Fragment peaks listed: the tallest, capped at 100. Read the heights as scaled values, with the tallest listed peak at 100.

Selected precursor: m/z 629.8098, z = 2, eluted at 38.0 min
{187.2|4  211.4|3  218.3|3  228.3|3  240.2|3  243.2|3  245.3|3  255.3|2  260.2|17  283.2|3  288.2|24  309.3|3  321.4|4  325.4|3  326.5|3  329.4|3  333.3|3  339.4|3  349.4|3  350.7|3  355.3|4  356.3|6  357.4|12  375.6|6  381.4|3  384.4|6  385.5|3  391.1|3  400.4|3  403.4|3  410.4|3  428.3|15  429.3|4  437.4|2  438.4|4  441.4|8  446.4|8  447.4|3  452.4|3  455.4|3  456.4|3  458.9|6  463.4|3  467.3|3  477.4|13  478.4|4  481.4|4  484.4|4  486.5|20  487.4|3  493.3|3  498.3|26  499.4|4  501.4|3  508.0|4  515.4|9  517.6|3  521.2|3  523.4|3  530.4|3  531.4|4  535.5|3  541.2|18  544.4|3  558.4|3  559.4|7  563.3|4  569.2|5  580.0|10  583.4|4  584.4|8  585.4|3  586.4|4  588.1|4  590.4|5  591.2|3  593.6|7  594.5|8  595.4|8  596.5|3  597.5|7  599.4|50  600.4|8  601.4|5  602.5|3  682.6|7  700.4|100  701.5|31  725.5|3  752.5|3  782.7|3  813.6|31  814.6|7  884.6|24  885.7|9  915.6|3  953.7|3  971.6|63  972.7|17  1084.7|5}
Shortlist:
1. TWSAITTGHER	99%
PTMs: none
Mass error: -4.1 ppm
Intensity explained: 62%
Bonds covered: 8 of 10
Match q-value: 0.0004
Source protein: LP18708p (nocte, Q9W2U7)
Residues: 231-241
Precursor neutral mass: 1257.605 Da
Marked peaks: a2 at 260.2; b2 at 288.2; b3-H2O at 357.4; b4-H2O at 428.3; b4-H2O iso1 at 429.3; y3 at 441.4; b4 at 446.4; b4 iso1 at 447.4; y9-H2O 2+ at 477.4; y9 2+ at 486.5; y4 at 498.3; y4 iso1 at 499.4; b5 at 559.4; y5 at 599.4; y5 iso1 at 600.4; y6 at 700.4; y6 iso1 at 701.5; y7 at 813.6; y7 iso1 at 814.6; y8 at 884.6; y8 iso1 at 885.7; y9 at 971.6; y9 iso1 at 972.7; b10 at 1084.7

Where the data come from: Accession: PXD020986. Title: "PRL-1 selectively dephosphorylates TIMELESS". The origin of the sample is Drosophila melanogaster. tagged TIM or PER with kinases, plus PRL-1 or PRL-1 dsRNA. Recorded for this sample: strain: S2; material: cells, immunoprecipitated gel band. The protease used was trypsin. The measurements used LTQ Orbitrap Elite as the mass spectrometer and CID for fragmentation. MS2 resolution: low (0.5 m/z tolerance).